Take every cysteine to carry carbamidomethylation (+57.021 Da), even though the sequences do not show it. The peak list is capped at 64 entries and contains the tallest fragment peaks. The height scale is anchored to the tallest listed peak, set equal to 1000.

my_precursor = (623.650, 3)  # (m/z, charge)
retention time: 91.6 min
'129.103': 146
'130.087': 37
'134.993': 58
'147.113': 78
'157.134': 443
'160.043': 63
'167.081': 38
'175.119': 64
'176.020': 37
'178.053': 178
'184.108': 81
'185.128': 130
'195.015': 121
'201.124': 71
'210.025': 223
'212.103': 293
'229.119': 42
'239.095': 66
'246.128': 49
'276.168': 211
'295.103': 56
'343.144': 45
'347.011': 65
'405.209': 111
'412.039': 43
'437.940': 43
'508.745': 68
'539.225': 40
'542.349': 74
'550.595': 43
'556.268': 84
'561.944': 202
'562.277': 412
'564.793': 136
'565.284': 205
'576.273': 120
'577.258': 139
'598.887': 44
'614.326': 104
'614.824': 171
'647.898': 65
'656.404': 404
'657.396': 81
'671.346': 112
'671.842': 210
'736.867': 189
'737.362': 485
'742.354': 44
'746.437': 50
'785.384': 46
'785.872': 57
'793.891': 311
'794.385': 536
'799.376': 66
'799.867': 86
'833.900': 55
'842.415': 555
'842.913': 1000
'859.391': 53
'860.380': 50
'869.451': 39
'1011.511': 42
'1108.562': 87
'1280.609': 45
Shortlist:
1. AIPNMNVIRPADGN(deam)ETR, very likely, 85%
2. AIPNMN(deam)VIRPADGNETR, long shot, 5%
Modifications: deamidation on N14
Formula: C77H129N25O27S
Share of listed intensity explained: 52%
Cleavages seen: 12 of 16
Source protein: Transketolase (tkt, P66962)
Protein's organism: Staphylococcus aureus
Observed mass: 1867.928 Da
Order taken from the database: A1-I2, P10-D12, G13-N14
Annotation (first sequence): 175.119 -> y1, 276.168 -> y2, 405.209 -> y3, 577.258 -> y5, 860.380 -> y8, 508.745 -> y9²⁺, 565.284 -> y10²⁺, 614.824 -> y11²⁺, 671.842 -> y12²⁺, 737.362 -> y13²⁺, 794.385 -> y14²⁺, 842.913 -> y15²⁺, 562.277 -> y15³⁺, 185.128 -> b2, 785.384 -> y14-H2O²⁺, 785.872 -> y14-NH3²⁺, 833.900 -> y15-H2O²⁺, 157.134 -> a2, 184.108 -> int(PN-CO), 212.103 -> int(PN), 343.144 -> int(PNM)

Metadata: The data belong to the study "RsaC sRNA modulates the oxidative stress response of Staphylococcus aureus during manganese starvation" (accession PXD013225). This one is from Staphylococcus aureus. The sample: material: cytoplasmic proteins; method: label-free nanoLC-MS/MS. The enzyme used for digestion was trypsin.